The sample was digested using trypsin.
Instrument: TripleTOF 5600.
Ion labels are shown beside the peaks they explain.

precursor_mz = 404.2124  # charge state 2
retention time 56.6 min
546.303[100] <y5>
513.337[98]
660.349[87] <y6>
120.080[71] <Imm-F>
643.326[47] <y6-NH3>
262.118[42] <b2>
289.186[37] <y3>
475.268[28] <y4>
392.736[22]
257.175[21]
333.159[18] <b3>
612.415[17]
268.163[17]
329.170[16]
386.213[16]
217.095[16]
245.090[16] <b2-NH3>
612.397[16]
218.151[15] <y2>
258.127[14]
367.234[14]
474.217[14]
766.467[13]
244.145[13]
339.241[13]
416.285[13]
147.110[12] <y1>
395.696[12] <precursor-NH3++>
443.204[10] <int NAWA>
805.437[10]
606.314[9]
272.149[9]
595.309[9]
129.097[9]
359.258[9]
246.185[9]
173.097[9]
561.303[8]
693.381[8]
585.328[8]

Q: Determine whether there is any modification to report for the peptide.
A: No, none.

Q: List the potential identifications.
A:
1. FNAWAAK - 99%